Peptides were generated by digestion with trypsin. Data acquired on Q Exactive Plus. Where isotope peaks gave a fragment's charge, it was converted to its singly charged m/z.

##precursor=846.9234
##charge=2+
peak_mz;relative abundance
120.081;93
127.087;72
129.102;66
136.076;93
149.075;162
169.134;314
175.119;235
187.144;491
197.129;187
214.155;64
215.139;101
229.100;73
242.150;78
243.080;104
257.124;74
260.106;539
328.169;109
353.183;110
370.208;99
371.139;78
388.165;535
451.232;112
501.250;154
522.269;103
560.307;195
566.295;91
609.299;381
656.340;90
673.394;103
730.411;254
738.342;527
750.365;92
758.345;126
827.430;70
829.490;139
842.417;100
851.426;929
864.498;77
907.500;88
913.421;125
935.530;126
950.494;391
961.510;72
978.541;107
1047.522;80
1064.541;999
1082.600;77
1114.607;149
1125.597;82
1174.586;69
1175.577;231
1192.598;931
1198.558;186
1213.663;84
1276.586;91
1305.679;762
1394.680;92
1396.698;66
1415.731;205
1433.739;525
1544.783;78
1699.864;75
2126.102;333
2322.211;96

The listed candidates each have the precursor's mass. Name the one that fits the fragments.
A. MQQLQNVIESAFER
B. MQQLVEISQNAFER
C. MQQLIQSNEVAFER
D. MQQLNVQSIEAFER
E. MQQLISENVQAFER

Candidate A.

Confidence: firm, 99%
Marked peaks: y1 at 175.119; y3 at 451.232; y4 at 522.269; y5 at 609.299; y6 at 738.342; y7 at 851.426; y8 at 950.494; y9 at 1064.541; y10 at 1192.598; y11 at 1305.679; y12 at 1433.739; b2 at 260.106; b3 at 388.165; b4 at 501.250; b7 at 842.417; y10-H2O at 1174.586; y10-NH3 at 1175.577; y12-H2O at 1415.731; y13-NH3 at 1544.783; b2-NH3 at 243.080; b3-NH3 at 371.139; internal-QL-CO at 214.155; internal-QL at 242.150; internal-QQ at 257.124; internal-QQL at 370.208; imm(F) at 120.081